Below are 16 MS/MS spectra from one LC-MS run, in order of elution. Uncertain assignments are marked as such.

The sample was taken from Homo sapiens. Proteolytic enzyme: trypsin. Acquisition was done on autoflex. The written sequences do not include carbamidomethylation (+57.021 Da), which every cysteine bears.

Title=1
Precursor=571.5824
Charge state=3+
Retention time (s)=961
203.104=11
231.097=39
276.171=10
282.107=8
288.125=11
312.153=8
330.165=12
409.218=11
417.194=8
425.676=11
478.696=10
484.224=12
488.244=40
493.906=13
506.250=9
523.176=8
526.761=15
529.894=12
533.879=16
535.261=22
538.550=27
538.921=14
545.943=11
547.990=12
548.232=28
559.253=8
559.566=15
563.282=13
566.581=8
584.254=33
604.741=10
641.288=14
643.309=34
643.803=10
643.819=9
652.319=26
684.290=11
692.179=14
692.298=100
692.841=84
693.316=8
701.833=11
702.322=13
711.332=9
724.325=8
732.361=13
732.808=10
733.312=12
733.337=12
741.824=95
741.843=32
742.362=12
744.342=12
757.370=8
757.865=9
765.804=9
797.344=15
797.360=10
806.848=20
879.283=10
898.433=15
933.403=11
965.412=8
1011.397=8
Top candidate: TEVSETARPSS(ph)PDTR
Est. probability: 75%
Runners-up: TEVSETARPS(ph)SPDTR (15%); TEVSET(ph)ARPSSPDTR (5%)
Annotated peaks (best match): 203.104 is a2; 231.097 is b2; 276.171 is y2; 312.153 is b3-H2O; 330.165 is b3; 417.194 is b4; 488.244 is y4; 538.921 is prec-H3PO4+++; 584.254 is y10++; 604.741 is b11-NH3++; 643.309 is y12-H3PO4++; 692.298 is y12++; 692.841 is y13-H3PO4++; 733.312 is y13-NH3++; 741.824 is y13++; 757.370 is y14-H3PO4++; 757.865 is y14-H3PO4++ isotope; 797.344 is y14-H2O++

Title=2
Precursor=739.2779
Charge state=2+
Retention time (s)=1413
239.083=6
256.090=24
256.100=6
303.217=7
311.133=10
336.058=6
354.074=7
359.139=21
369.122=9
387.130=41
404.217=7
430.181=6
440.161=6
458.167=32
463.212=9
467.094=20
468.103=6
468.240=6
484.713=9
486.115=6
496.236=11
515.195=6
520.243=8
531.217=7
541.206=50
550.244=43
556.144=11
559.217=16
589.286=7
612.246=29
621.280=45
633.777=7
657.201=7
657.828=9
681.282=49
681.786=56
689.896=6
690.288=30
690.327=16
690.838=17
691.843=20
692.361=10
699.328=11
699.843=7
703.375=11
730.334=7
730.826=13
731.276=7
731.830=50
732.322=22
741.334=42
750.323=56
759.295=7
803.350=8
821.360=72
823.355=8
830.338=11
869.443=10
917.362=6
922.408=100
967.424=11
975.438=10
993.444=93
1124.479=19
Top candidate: (ac)-S(ph)GSMATAEASGSDGK
Est. probability: 90%
Runners-up: (ac)-SGS(ph)MATAEASGSDGK (10%)
Matched intensity: 51%
Annotated peaks (best match): 256.090 is b3-H3PO4; 336.058 is b3-H2O; 387.130 is b4-H3PO4; 458.167 is b5-H3PO4; 463.212 is y5; 467.094 is b4-H2O; 550.244 is y6; 556.144 is b5; 559.217 is b6-H3PO4; 621.280 is y7; 690.288 is prec-H3PO4++; 750.323 is y8; 759.295 is b8-H3PO4; 803.350 is y9-H2O; 821.360 is y9; 830.338 is b9-H3PO4; 917.362 is b10-H3PO4; 922.408 is y10; 975.438 is y11-H2O; 993.444 is y11; 1124.479 is y12

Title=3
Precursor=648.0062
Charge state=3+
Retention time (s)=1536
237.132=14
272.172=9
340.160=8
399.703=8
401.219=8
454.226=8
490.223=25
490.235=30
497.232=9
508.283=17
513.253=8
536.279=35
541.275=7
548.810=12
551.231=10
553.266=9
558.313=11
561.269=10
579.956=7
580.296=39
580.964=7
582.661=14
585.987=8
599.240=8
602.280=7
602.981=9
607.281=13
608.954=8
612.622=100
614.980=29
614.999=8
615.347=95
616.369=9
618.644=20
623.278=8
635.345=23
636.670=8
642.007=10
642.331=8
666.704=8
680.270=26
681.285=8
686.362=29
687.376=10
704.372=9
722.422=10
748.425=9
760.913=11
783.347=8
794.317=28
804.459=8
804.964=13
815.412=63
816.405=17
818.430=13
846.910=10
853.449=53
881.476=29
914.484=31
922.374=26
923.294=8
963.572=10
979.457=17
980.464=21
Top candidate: VHADLVISKPVSKS(ph)PER
Est. probability: 75%
Runners-up: VHADLVISKPVS(ph)KSPER (15%)
Annotated peaks (best match): 237.132 is b2; 401.219 is y3; 490.235 is y8++; 508.283 is a5; 536.279 is b5; 548.810 is y10-H3PO4++; 615.347 is prec-H3PO4+++; 635.345 is b6; 642.007 is prec-H2O+++; 642.331 is prec-NH3+++; 722.422 is b14-H3PO4++; 748.425 is b7; 783.347 is y6; 804.459 is y15-H3PO4++; 804.964 is y15-H3PO4++ isotope; 853.449 is y15++; 881.476 is y8-H3PO4; 963.572 is b9; 979.457 is y8

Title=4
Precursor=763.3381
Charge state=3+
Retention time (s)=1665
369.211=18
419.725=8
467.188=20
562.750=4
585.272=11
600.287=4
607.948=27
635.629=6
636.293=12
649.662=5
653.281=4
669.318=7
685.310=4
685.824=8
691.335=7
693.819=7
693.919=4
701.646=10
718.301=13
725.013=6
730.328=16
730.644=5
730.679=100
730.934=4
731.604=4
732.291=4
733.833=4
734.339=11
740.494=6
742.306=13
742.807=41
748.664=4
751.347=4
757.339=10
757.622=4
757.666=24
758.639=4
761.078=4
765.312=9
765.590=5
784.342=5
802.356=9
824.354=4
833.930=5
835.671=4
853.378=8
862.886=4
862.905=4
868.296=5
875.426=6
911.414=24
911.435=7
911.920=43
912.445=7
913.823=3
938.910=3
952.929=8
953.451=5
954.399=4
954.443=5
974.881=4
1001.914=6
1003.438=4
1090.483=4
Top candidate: VSVT(ph)PPEESQNSDTPPRPDR
Est. probability: 90%
Matched intensity: 42%
Annotated peaks: 369.211 is y6++; 419.725 is y7++; 467.188 is b4; 685.310 is y12++; 730.679 is prec-H3PO4+++; 757.339 is prec-H2O+++; 757.666 is prec-NH3+++; 862.886 is y15++; 911.414 is y16++; 911.920 is y16++ isotope; 952.929 is y17-H3PO4++; 1001.914 is y17++

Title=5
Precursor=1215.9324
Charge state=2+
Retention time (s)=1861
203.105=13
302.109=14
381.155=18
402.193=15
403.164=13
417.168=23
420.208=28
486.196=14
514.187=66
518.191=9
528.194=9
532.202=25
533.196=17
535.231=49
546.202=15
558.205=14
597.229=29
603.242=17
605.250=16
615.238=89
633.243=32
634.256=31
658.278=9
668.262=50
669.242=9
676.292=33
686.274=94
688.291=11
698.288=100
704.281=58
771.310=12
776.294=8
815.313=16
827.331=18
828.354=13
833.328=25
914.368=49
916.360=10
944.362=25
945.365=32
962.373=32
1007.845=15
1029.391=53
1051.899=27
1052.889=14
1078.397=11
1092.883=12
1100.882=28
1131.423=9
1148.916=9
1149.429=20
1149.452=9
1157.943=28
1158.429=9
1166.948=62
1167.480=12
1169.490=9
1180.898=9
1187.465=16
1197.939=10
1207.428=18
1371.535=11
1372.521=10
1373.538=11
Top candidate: ETWDTAEEDS(ph)GTDSEYDESGK
Est. probability: 98%
Matched intensity: 65%
Annotated peaks: 203.105 is a2; 402.193 is y4-H2O; 417.168 is b3; 420.208 is y4; 514.187 is b4-H2O; 532.202 is b4; 535.231 is y5; 605.250 is a5; 615.238 is b5-H2O; 633.243 is b5; 676.292 is a6; 686.274 is b6-H2O; 698.288 is y6; 704.281 is b6; 815.313 is b7-H2O; 827.331 is y7; 833.328 is b7; 914.368 is y8; 944.362 is b8-H2O; 962.373 is b8; 1007.845 is y18++; 1029.391 is y9; 1051.899 is y19-H3PO4++; 1100.882 is y19++; 1166.948 is prec-H3PO4++; 1187.465 is y11; 1207.428 is prec-NH3++

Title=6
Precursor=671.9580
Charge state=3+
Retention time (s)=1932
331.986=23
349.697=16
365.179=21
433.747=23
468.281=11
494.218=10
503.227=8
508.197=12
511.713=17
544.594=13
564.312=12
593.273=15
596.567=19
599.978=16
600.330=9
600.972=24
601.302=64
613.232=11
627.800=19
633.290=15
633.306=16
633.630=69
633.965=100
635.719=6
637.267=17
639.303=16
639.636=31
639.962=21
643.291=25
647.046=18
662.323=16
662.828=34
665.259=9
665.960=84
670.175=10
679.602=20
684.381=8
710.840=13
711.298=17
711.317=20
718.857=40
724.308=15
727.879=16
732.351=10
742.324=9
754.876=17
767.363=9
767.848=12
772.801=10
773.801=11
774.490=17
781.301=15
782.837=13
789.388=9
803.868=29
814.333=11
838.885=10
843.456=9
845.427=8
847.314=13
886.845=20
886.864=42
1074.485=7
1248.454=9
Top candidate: QLS(ph)ALSS(ph)DGEGQGRPVPR
Est. probability: 50%
Runners-up: QLS(ph)ALS(ph)SDGEGQGRPVPR (40%)
Annotated peaks (best match): 433.747 is y8++; 593.273 is b5; 639.303 is prec-H3PO4+++; 639.636 is prec-H3PO4+++ isotope; 662.323 is y13-H3PO4++; 665.960 is prec-H2O+++; 711.317 is y13++; 718.857 is y14-H3PO4++; 767.848 is y14++; 773.801 is b14++; 847.314 is b7; 886.864 is y16++

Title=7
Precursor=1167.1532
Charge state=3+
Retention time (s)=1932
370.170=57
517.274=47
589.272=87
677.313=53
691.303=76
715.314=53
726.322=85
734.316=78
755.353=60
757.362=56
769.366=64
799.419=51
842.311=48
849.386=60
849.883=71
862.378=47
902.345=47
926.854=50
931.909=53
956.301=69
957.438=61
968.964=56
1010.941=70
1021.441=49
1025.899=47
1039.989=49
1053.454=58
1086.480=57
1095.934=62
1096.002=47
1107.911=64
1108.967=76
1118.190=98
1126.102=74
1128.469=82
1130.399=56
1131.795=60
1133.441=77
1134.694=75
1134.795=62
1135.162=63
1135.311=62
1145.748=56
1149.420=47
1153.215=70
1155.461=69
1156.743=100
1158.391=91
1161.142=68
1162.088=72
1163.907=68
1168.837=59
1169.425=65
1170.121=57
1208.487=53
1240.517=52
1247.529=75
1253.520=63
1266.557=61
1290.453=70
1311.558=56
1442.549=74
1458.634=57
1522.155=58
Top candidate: LQGTSSHSADT(ph)PEASLDSGEGPSGMASQGCPSASR
Est. probability: 15%
Runners-up: LQGTSSHSADTPEASLDSGEGPSGMAS(ph)QGCPSASR (10%); LQGTS(ph)SHSADTPEASLDSGEGPSGMASQGCPSASR (10%); LQGTSS(ph)HSADTPEASLDSGEGPSGMASQGCPSASR (5%); other (60%)
Annotated peaks (best match): 517.274 is y5; 677.313 is y6; 726.322 is b15-H3PO4++; 734.316 is y7; 862.378 is y8; 1025.899 is b20++; 1161.142 is prec-H2O+++; 1240.517 is b25++

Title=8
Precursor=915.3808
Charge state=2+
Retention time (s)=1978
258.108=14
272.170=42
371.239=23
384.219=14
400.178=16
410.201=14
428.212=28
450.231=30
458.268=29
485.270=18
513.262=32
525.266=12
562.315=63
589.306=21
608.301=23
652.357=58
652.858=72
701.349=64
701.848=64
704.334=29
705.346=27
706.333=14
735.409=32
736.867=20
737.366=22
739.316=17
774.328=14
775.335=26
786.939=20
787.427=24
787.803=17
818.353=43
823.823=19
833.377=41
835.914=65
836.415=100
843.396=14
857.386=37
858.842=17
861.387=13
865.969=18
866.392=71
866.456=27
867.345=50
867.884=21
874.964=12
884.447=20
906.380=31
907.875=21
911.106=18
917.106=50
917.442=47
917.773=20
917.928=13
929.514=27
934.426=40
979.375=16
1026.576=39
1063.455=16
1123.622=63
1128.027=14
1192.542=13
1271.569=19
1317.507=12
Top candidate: LAAQES(ph)SETEDMSVPR
Est. probability: 70%
Runners-up: LAAQESS(ph)ETEDMSVPR (30%)
Annotated peaks (best match): 272.170 is y2; 371.239 is y3; 384.219 is b4; 400.178 is internal AAQE; 458.268 is y4; 485.270 is a5; 513.262 is b5; 589.306 is y5; 704.334 is y6; 774.328 is y14-H3PO4++; 787.803 is y13++; 833.377 is y7; 858.842 is y15++; 866.392 is prec-H3PO4++; 906.380 is prec-H2O++; 934.426 is y8; 979.375 is b9-H2O; 1063.455 is y9; 1317.507 is y11

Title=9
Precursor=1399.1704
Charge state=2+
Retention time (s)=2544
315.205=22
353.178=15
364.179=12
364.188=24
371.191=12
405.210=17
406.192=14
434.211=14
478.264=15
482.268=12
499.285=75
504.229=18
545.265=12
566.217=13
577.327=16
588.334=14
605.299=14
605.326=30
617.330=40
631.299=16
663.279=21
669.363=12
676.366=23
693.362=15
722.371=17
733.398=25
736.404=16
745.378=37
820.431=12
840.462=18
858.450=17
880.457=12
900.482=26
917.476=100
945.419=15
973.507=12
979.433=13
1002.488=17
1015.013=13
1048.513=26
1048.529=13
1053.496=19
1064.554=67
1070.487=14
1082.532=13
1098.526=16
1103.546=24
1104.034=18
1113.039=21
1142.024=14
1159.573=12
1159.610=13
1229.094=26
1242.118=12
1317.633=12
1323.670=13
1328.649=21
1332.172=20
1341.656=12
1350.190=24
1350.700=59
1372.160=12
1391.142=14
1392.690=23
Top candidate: TVYLQSALS(ph)SSTSAEKFPSPHPSPAK
Est. probability: 20%
Runners-up: TVYLQSALSSSTS(ph)AEKFPSPHPSPAK (20%); TVYLQSALSSS(ph)TSAEKFPSPHPSPAK (15%); TVYLQSALSS(ph)STSAEKFPSPHPSPAK (10%); other (35%)
Annotated peaks (best match): 315.205 is y3; 364.188 is b3; 405.210 is internal YLQ; 482.268 is y5-NH3; 499.285 is y5; 605.326 is b5; 733.398 is y7; 745.378 is b7-H2O; 820.431 is y8; 917.476 is y9; 1053.496 is y20++; 1064.554 is y10; 1317.633 is b25-NH3++; 1350.190 is prec-H3PO4++; 1350.700 is prec-H3PO4++ isotope

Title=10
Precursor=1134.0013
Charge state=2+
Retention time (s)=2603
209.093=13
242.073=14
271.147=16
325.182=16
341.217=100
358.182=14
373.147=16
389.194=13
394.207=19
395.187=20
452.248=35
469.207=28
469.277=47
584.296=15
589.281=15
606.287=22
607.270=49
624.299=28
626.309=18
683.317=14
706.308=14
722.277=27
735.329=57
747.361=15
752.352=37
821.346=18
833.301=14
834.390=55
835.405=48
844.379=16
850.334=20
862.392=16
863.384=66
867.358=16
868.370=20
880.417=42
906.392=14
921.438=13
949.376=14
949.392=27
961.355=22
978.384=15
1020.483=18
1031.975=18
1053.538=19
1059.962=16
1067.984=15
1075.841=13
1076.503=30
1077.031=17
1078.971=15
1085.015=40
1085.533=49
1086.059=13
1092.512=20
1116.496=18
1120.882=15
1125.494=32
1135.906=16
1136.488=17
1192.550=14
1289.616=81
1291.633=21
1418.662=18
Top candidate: QTLS(ph)PDQQPTAWSYDQPPK
Est. probability: 95%
Matched intensity: 42%
Annotated peaks: 325.182 is b3-H2O; 341.217 is y3; 452.248 is y4-NH3; 469.277 is y4; 584.296 is y5; 624.299 is b6-H3PO4; 722.277 is b6; 747.361 is y6; 752.352 is b7-H3PO4; 833.301 is b7-NH3; 834.390 is y7; 850.334 is b7; 880.417 is b8-H3PO4; 961.355 is b8-NH3; 978.384 is b8; 1020.483 is y8; 1085.015 is prec-H3PO4++; 1125.494 is prec-NH3++; 1192.550 is y10; 1289.616 is y11

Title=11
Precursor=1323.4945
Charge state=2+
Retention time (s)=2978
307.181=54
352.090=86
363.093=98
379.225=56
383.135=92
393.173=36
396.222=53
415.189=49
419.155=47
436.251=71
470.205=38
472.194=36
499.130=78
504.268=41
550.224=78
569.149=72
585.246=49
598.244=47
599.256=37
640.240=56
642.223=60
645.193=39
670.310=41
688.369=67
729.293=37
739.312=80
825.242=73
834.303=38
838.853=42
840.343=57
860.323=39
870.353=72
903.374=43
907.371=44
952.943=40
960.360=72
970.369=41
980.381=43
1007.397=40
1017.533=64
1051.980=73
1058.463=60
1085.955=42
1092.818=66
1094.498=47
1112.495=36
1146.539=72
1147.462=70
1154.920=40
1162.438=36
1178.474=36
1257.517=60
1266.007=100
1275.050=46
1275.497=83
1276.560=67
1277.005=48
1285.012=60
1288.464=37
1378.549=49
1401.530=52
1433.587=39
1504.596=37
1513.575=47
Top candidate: S(ph)PSM(ox)ISNDSETLEECMVCSDMK
Est. probability: 75%
Runners-up: SPSM(ox)ISNDS(ph)ETLEECMVCSDMK (5%); other (20%)
Annotated peaks (best match): 352.090 is b3; 393.173 is y3; 499.130 is b4; 640.240 is y5; 739.312 is y6; 870.353 is y7; 1147.462 is b11-H3PO4; 1288.464 is y10; 1401.530 is y11

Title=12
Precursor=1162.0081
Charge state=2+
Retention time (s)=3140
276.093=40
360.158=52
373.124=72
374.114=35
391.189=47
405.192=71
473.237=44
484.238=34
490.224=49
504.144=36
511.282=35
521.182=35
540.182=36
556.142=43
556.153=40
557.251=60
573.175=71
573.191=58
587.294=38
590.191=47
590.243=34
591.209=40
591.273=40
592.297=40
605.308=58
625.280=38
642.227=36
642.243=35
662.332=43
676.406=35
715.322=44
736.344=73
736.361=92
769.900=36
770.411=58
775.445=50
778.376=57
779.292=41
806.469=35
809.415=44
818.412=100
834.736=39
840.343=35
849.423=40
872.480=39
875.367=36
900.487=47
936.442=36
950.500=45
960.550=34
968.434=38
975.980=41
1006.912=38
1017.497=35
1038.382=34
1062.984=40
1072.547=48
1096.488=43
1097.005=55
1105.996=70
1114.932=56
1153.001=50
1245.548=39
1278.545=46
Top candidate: QMNM(ox)S(ph)PPPGNAGPVIMSIEEK
Est. probability: 75%
Runners-up: QM(ox)NMS(ph)PPPGNAGPVIMSIEEK (10%)
Annotated peaks (best match): 405.192 is y3; 504.144 is b4-NH3; 521.182 is b4; 587.294 is y5-H2O; 590.191 is b5-H3PO4; 605.308 is y5; 736.361 is y6; 769.900 is y15++; 809.415 is y16-H2O++; 818.412 is y16++; 849.423 is y7; 1153.001 is prec-H2O++

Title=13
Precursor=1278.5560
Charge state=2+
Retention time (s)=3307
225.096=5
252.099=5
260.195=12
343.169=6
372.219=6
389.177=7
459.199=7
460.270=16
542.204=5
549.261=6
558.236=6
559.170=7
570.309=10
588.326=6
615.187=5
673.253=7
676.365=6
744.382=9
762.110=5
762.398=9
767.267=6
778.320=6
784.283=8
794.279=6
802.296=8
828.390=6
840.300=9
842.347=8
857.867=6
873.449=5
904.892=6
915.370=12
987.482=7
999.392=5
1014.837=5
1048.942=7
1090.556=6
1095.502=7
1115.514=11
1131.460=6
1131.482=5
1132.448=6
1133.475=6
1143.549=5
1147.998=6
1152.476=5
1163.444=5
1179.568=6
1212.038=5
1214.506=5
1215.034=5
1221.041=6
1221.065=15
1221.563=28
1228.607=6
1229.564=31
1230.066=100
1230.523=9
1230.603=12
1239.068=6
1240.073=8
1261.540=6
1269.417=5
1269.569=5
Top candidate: HSGFEDELSEVLENQSS(ph)QAELK
Est. probability: 55%
Runners-up: HSGFEDELSEVLENQS(ph)SQAELK (45%)
Annotated peaks (best match): 225.096 is b2; 260.195 is y2; 372.219 is y3-NH3; 460.270 is y4; 558.236 is b5; 570.309 is y5-H2O; 588.326 is y5; 673.253 is b6; 744.382 is y7-H3PO4; 784.283 is b7-H2O; 802.296 is b7; 842.347 is y7; 857.867 is b15++; 915.370 is b8; 1048.942 is b18++; 1115.514 is y10-H3PO4; 1131.460 is b10; 1228.607 is y11-H3PO4; 1229.564 is prec-H3PO4++; 1230.523 is b11; 1269.569 is prec-H2O++

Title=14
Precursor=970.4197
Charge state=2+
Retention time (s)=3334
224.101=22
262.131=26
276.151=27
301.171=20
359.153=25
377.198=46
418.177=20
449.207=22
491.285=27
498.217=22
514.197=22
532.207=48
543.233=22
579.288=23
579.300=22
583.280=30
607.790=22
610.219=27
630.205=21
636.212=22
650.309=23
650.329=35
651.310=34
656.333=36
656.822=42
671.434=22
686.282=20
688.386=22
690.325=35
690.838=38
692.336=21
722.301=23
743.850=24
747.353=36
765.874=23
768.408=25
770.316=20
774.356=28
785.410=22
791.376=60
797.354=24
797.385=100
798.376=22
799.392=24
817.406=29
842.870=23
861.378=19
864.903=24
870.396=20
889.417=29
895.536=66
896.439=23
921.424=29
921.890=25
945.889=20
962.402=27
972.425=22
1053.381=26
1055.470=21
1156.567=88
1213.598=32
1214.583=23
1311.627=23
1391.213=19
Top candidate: NFSNS(ph)PGPYVFCITEK
Est. probability: 98%
Matched intensity: 27%
Annotated peaks: 276.151 is y2; 377.198 is y3; 532.207 is b5-H3PO4; 650.309 is y5; 686.282 is b7-H3PO4; 690.325 is y12-H3PO4++; 747.353 is y13-H3PO4++; 797.385 is y6; 896.439 is y7; 921.424 is prec-H3PO4++; 1156.567 is y9; 1213.598 is y10

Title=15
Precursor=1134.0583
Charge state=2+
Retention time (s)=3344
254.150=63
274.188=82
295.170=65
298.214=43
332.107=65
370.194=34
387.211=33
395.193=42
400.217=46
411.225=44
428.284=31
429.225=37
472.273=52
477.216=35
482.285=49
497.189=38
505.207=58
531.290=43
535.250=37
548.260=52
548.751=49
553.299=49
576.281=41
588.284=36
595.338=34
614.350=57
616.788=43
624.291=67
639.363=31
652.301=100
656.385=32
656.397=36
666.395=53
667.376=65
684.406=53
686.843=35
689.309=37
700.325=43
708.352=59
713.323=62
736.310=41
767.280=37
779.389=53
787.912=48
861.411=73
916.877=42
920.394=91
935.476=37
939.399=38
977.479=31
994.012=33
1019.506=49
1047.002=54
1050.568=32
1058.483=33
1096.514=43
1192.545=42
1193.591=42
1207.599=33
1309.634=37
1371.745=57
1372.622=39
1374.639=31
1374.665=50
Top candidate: S(ph)LDLLAALPTPPHNQTEDVR
Est. probability: 90%
Matched intensity: 19%
Annotated peaks: 274.188 is y2; 411.225 is b4-H3PO4; 588.284 is y10-NH3++; 595.338 is b6-H3PO4; 666.395 is b7-H3PO4; 686.843 is y12-H2O++; 779.389 is y14-NH3++; 787.912 is y14++; 861.411 is y7; 994.012 is y18++; 1047.002 is b19++; 1050.568 is y19++

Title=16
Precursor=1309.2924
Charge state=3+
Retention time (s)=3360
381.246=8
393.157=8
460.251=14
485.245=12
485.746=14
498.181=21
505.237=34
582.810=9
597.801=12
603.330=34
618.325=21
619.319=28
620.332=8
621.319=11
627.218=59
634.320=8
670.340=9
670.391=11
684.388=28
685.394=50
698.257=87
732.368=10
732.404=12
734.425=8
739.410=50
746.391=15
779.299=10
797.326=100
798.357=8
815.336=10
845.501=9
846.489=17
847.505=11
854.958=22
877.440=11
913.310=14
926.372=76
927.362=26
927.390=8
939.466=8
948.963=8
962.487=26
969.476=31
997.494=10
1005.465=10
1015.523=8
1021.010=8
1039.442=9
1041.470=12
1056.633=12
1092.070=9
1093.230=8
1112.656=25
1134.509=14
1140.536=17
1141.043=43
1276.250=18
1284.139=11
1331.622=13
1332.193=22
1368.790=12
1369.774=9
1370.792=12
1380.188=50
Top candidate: (pyro)-QQEEEAVELQPPPPAPLS(ph)PPPPAPTAPQPPGDPLMSR
Est. probability: 85%
Runners-up: other (15%)
Matched intensity: 40%
Annotated peaks: 460.251 is internal PPPPA; 485.245 is y9++; 485.746 is y9++ isotope; 498.181 is b4; 597.801 is y11++; 603.330 is y5; 627.218 is b5; 698.257 is b6; 732.368 is y14++; 797.326 is b7; 926.372 is b8; 969.476 is y9; 1039.442 is b9; 1380.188 is y27++